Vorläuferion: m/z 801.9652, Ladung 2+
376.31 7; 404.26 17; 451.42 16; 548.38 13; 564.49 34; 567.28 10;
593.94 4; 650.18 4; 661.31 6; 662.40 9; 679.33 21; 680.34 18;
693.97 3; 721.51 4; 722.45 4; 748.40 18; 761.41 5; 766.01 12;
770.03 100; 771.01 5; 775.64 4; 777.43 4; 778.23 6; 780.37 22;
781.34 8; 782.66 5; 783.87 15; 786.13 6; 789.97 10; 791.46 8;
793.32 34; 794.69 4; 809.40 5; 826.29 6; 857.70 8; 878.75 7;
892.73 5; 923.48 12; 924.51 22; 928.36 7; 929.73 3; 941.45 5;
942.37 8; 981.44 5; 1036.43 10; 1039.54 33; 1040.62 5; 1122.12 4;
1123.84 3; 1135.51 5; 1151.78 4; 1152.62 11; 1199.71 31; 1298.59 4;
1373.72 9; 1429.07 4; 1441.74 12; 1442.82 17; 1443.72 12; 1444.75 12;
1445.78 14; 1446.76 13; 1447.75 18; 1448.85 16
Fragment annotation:
| m/z | ion |
|---|---|
| 793.32 | precursor-H2O++ |
| 564.49 | y2 |
| 1039.54 | b6 |
| 1199.71 | y7 |
| 924.51 | b5 |
| 679.33 | y3 |
| 404.26 | b1 |
| 451.42 | y1 |
| 923.48 | y5 |
| 1152.62 | b7 |
| 567.28 | b2 |
| 662.40 | b3-H2O or y3-NH3 |
| 791.46 | b4-H2O |
| 376.31 | a1 |
| 1040.62 | b6 isotope |
| 809.40 | b4 |
| 777.43 | y4-NH3 |
Top hit: [+304.2071]-VYIEDDIK[+304.2071] (prob. 0.99)
Mods: a TMTpro tag on the N-terminus and a TMTpro tag on K8
Chemical formula: C61[13C]14H121N11[15N]4O22
Theoretical neutral mass: 1601.9162 Da
Precursor mass error: -0.2 ppm
Protein match: E3 ubiquitin-protein ligase RNF139 (RNF139, Q8WU17)
Position in protein: 589-596
Taxon: Homo sapiens
Precursor neutral mass: 1601.916 Da

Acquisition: The sample analysed here came from Homo sapiens. Experimental condition: material: cultured cells; health: pancreatic ductal adenocarcinoma (KRAS mutant); extract: total peptides (global proteome); multiplexed conditions: SCH772984 1 uM vs vehicle (DMSO), 1 h and 24 h; fraction: 16. Digestion of the proteins employed trypsin. Which instrument and fragmentation? Orbitrap Fusion Lumos and CID. Fragment masses are of low resolution, good to about 0.5 m/z.